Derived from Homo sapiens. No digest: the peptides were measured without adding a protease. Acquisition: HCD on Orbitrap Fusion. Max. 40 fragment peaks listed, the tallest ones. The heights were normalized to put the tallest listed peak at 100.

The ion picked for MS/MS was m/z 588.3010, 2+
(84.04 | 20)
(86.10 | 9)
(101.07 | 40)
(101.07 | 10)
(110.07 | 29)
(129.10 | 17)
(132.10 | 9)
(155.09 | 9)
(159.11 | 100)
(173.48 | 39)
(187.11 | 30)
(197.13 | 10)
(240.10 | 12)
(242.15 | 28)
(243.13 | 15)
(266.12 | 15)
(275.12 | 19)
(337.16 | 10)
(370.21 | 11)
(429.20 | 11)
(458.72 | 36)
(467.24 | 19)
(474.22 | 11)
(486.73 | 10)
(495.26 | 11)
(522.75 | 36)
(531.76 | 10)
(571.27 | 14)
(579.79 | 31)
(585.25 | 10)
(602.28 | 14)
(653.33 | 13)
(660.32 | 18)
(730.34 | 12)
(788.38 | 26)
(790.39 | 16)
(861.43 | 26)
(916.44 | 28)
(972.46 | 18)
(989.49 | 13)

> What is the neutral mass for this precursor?
It is 1174.587 Da, since (m/z − 1.00728) × 2 gives that value.

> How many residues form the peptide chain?
10 amino acid residues.

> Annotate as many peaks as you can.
{"84.04": "imm Q-NH3", "86.10": "imm L/I", "101.07": "imm Q", "110.07": "imm H", "132.10": "y1", "159.11": "a2", "187.11": "b2", "242.15": "y2-H2O", "243.13": "y2-NH3", "266.12": "int. HQ", "275.12": "int. HH", "337.16": "int. QAH", "370.21": "y3-H2O", "458.72": "b8++", "474.22": "int. QAHH", "486.73": "y8-NH3++", "522.75": "b9++", "579.79": "p-NH3++", "653.33": "y5", "660.32": "b6", "788.38": "b7", "790.39": "y6", "861.43": "y7", "916.44": "b8", "972.46": "y8-NH3", "989.49": "y8"}

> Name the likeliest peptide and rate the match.
SVQAHHQQQL (confident)

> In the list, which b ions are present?
b2, b6, b7, b8 and b9.

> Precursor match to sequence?
Calculated m/z: 588.2994; error: +2.7 ppm.

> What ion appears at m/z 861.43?
The signal at m/z 861.43 is annotated y7: the last 7 residues (AHHQQQL), charge 1+.